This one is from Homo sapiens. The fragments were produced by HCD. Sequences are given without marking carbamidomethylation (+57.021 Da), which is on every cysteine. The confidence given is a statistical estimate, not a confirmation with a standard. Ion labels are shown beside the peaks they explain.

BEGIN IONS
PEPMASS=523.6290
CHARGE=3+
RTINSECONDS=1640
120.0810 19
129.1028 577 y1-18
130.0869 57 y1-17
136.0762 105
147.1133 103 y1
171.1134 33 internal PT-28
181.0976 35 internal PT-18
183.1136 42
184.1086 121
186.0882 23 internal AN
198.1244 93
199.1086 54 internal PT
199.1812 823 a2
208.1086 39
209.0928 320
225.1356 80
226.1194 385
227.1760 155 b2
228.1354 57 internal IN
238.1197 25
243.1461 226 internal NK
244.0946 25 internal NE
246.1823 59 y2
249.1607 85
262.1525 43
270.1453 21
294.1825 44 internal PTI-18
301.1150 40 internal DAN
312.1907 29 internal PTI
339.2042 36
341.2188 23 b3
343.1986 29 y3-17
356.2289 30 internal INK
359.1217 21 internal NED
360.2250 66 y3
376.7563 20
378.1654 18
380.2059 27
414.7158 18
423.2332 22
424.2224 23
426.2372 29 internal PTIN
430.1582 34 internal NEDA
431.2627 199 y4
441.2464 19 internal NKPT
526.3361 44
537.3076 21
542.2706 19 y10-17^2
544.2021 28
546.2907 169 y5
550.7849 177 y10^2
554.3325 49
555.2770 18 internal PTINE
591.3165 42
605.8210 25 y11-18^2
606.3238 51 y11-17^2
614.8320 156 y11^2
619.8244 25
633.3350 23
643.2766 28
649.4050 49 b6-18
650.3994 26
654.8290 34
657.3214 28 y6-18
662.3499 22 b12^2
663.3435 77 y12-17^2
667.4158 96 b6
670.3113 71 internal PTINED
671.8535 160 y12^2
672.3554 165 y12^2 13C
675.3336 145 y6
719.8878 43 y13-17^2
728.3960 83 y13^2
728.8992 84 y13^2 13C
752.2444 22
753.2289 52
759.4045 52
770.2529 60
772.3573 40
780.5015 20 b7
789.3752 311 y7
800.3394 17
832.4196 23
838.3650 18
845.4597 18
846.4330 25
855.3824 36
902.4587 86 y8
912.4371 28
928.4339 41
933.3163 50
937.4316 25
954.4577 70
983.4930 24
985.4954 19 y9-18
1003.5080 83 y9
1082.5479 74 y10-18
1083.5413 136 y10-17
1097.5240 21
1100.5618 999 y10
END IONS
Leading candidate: IINKPTINEDANVK - very high
Molecular formula: C68H117N19O23
Calculated mass: 1567.8570 Da
Intensity explained: 71%
Source protein: Kinesin-like protein KIF16B (KIF16B, Q96L93)
Location: 358-371
Taxon: Homo sapiens
Stretches of unproven order: none